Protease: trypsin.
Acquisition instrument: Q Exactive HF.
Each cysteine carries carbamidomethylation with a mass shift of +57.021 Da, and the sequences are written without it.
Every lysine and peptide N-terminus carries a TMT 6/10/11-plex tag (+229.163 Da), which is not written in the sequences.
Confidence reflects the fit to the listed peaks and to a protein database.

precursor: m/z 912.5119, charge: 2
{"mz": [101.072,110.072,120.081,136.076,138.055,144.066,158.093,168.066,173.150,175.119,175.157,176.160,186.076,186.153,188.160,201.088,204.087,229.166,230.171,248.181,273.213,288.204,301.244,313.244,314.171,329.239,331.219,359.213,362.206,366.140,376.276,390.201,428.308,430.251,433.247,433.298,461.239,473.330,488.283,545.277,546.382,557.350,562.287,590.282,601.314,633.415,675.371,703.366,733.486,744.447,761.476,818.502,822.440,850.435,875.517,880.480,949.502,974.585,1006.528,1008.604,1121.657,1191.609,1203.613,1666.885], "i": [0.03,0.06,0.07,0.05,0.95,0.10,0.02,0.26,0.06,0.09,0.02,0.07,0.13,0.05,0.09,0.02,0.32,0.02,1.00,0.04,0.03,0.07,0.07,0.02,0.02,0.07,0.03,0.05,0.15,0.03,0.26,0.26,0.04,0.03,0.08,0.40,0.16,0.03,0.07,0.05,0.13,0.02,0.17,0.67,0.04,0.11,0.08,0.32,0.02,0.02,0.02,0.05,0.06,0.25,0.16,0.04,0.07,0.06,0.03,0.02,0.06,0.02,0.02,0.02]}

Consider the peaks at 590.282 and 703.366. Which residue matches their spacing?
Taking the difference yields 113.084, in agreement with leucine or isoleucine (L/I), residue mass 113.084.

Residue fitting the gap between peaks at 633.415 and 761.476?
With a residue mass of 128.059, glutamine (Q) matches the gap of 128.061.

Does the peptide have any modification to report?
No, none to report.

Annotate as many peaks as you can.
376.276 y1, 433.298 y2, 546.382 y3, 633.415 y4, 761.476 y5, 818.502 y6, 875.517 y7, 974.585 y8, 1121.657 y9, 390.201 b1, 461.239 b2, 590.282 b3, 703.366 b4, 850.435 b5, 949.502 b6, 1006.528 b7, 1191.609 b9, 744.447 y5-NH3, 362.206 a1, 433.247 a2, 562.287 a3, 675.371 a4, 822.440 a5, 201.088 internal AE, 314.171 internal AEI, 101.072 immonium Q, 120.081 immonium F, 230.171 tag ion

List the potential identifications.
CAEIFVGGQSIGK
Confidence: very strong

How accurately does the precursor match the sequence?
theoretical_mz=912.5081; error=+4.1 ppm.